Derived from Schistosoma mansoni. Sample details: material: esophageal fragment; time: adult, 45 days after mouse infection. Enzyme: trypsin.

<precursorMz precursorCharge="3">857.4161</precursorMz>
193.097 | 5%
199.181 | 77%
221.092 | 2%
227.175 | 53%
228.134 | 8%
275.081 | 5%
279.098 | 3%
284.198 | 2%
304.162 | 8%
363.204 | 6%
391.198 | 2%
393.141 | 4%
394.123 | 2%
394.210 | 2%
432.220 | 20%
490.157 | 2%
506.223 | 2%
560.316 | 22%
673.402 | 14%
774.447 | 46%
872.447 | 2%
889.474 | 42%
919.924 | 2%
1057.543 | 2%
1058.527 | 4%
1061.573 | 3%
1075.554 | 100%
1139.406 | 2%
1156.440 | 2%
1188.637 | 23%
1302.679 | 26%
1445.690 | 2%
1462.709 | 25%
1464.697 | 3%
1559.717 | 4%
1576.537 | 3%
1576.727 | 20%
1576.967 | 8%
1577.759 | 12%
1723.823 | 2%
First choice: LLLGGYDDFNC[Carbamidomethyl]NIWDTLKQER (99%)
Modifications: carbamidomethylation on C11
Chemical formula: C114H172N30O36S
Share of listed intensity explained: 89%
Cleavages seen: 13 of 20
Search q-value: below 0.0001
Measured neutral mass: 2569.226 Da
Stretches of unproven order: L3-D7, F9-N10, E20-R21
Peak annotations:
193.097 | 5% internal GY-CO
199.181 | 77% a2+
221.092 | 2% internal GY
227.175 | 53% b2+
228.134 | 8% internal NI
275.081 | 5% internal NC[Carbamidomethyl]
279.098 | 3% internal YD
284.198 | 2% internal LLG
304.162 | 8% y2+
363.204 | 6% none
391.198 | 2% internal LGGY
393.141 | 4% internal GGYD
394.123 | 2% internal YDD
394.210 | 2% none
432.220 | 20% y3+
490.157 | 2% none
506.223 | 2% none
560.316 | 22% y4+
673.402 | 14% y5+
774.447 | 46% y6+
872.447 | 2% y7-NH3+
889.474 | 42% y7+
919.924 | 2% y14++
1057.543 | 2% y8-H2O+
1058.527 | 4% y8-NH3+
1061.573 | 3% none
1075.554 | 100% y8+
1139.406 | 2% none
1156.440 | 2% none
1188.637 | 23% y9+
1302.679 | 26% y10+
1445.690 | 2% y11-NH3+
1462.709 | 25% y11+
1464.697 | 3% none
1559.717 | 4% y12-NH3+
1576.537 | 3% none
1576.727 | 20% none
1576.967 | 8% none
1577.759 | 12% none
1723.823 | 2% y13+